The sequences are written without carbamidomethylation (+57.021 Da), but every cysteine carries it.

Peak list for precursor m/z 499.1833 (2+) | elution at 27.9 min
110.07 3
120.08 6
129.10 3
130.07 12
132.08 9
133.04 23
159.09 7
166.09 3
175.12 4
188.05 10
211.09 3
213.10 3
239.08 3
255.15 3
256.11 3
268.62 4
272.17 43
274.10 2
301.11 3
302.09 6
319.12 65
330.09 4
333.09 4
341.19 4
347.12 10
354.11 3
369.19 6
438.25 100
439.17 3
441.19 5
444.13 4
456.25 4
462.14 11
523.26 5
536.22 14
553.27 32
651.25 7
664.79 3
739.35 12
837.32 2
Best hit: CWDPS(+79.97)PR - secure, 99%
Mods: phosphorylation on S5
Calculated monoisotopic mass: 996.3525 Da
Precursor error: -0.4 ppm
What each peak is:
110.07 3 unassigned
120.08 6 unassigned
129.10 3 unassigned
130.07 12 unassigned
132.08 9 unassigned
133.04 23 a(1)
159.09 7 Imm-W
166.09 3 unassigned
175.12 4 y(1)
188.05 10 unassigned
211.09 3 unassigned
213.10 3 unassigned
239.08 3 unassigned
255.15 3 y(2)-NH3
256.11 3 unassigned
268.62 4 y(4) 2+
272.17 43 y(2)
274.10 2 unassigned
301.11 3 unassigned
302.09 6 unassigned
319.12 65 a(2)
330.09 4 unassigned
333.09 4 unassigned
341.19 4 y(3)-H3PO4
347.12 10 b(2)
354.11 3 unassigned
369.19 6 unassigned
438.25 100 y(4)-H3PO4
439.17 3 y(3)
441.19 5 unassigned
444.13 4 b(3)-H2O
456.25 4 unassigned
462.14 11 b(3)
523.26 5 unassigned
536.22 14 y(4)
553.27 32 y(5)-H3PO4
651.25 7 y(5)
664.79 3 unassigned
739.35 12 y(6)-H3PO4
837.32 2 y(6)

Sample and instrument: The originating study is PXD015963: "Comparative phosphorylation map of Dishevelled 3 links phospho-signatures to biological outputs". Origin (species): Homo sapiens. The sample: strain: HEK293T; material: cells, anti-FLAG immunoprecipitate (DVL3 gel band); genotype: FLAG-DVL3 overexpression; treatment: PLK1 co-expression; extract: TiO2 phosphopeptide enrichment. The digestion used trypsin. The instrument was LTQ Orbitrap Elite, and the fragmentation method was HCD.